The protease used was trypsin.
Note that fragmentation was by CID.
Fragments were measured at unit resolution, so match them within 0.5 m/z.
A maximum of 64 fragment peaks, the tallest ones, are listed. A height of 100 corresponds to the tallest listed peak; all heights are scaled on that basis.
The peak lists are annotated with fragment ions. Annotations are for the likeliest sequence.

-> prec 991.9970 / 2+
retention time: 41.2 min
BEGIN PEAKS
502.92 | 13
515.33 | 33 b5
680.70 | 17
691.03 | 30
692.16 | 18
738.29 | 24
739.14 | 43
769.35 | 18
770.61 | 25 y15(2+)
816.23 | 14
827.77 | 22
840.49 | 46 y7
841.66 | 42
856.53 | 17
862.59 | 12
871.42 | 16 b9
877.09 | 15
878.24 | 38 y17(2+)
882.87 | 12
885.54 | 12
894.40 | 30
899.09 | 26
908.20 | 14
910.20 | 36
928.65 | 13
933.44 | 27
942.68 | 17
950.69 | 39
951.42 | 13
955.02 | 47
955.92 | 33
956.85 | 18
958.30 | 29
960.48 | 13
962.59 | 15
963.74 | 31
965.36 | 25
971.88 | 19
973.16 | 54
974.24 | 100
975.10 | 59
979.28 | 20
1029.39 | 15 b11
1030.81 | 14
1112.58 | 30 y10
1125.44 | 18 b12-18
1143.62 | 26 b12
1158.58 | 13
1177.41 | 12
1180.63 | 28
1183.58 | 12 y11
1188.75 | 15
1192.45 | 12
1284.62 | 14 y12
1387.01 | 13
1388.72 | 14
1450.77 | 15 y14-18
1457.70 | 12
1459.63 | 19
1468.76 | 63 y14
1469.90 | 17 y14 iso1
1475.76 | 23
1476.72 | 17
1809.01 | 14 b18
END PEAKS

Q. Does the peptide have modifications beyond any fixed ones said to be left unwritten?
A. No.

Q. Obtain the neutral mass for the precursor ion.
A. The m/z less the proton mass (1.00728), all multiplied by 2, is 1981.979 Da.

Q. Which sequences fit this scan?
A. DISQAPSTASANPAQQQLR
How sure: 99%

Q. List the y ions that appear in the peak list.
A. y7, y10, y11, y12, y14, y15 and y17.

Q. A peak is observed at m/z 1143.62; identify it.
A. That's b12 at m/z 1143.62, in other words the first 12 residues (DISQAPSTASAN), charge 1+.

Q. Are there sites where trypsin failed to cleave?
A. No, none.

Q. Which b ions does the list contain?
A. b5, b9, b11, b12 and b18.